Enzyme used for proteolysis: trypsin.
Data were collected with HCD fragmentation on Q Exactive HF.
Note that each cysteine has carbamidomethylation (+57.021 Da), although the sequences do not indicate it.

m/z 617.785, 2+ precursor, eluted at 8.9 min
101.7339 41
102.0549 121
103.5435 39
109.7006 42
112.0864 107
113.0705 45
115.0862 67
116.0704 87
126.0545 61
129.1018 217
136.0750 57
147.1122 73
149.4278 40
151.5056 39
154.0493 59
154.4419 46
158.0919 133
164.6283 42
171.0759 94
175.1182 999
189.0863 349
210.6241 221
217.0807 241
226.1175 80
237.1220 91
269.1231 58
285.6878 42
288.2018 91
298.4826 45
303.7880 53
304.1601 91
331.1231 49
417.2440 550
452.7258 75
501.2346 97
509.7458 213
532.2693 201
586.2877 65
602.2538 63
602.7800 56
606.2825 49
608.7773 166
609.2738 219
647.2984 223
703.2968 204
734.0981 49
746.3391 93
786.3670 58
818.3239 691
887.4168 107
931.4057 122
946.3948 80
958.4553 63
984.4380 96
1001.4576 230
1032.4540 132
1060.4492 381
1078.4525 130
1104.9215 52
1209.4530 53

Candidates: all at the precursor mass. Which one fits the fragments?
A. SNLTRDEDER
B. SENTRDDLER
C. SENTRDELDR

The answer is SENTRDDLER, option B. Matched b and y ions by option: 4 for A, 13 for B and 9 for C.

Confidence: 0.99
Ions assigned:
ion	m/z
E immonium	102.0549
R-NH3 immonium	112.0864
y1-NH3	158.0919
y1	175.1182
a2	189.0863
b2	217.0807
y2	304.1601
b3	331.1231
y3	417.2440
y7^2	452.7258
y8-NH3^2	501.2346
y8^2	509.7458
y4	532.2693
precursor-H2O^2	608.7773
precursor-NH3^2	609.2738
y5	647.2984
b6	703.2968
y6-NH3	786.3670
b7	818.3239
y7-NH3	887.4168
b8	931.4057
y8-NH3	1001.4576
a9	1032.4540
b9	1060.4492